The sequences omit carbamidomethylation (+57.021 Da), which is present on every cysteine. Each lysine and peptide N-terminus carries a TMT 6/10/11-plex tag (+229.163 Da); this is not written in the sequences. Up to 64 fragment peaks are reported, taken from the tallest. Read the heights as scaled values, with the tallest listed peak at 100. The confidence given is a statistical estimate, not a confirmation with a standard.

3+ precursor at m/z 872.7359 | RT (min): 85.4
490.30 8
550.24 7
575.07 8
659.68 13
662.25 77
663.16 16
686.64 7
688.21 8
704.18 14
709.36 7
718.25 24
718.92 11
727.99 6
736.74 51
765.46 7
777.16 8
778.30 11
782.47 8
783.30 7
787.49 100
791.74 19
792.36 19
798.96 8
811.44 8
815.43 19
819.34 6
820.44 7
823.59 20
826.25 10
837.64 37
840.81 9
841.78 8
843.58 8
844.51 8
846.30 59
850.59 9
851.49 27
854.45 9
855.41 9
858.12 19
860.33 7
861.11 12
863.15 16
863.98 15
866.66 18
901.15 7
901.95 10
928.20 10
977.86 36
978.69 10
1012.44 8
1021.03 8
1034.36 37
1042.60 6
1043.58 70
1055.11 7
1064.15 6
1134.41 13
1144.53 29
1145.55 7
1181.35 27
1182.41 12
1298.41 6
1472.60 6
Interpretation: MEPVELDTPGHFCPDSPESSR
Confidence in the match: 99%
Lower-ranked matches: nothing close
Modified residues: only the fixed ones | Chemical formula: C108[13C]4H171N28[15N]O39S2 | Calculated monoisotopic mass: 2615.1835 Da | Error: +0.9 ppm | Backbone bonds with an ion: 11 of 20 | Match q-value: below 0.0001 | Protein match: Ankyrin repeat domain 34A (Ankrd34a, B2RW11) | Location: 335-355 | Taxon: Mus musculus
Ion assignments: 662.25: y6, 777.16: y7, 1034.36: y9, 1181.35: y10, 659.68: y11^2+, 688.21: y12^2+, 1472.60: y13, 736.74: y13^2+, 787.49: y14^2+, 1064.15: y19^2+, 490.30: b2, 815.43: b5, 1043.58: b7, 1144.53: b8, 718.25: b11^2+, 792.36: b12^2+, 977.86: b15^2+, 1134.41: b18^2+, 778.30: y14-H2O^2+, 1055.11: y19-H2O^2+, 709.36: b11-H2O^2+, 1012.44: b16-H2O^2+, 866.66: parent-H2O^3+, 663.16: y6 13C, 1145.55: b8 13C, 1182.41: y10 13C

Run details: Taxon: Mus musculus. The protease here was trypsin. Fragmentation = CID. Fragment tolerance: 0.5 m/z.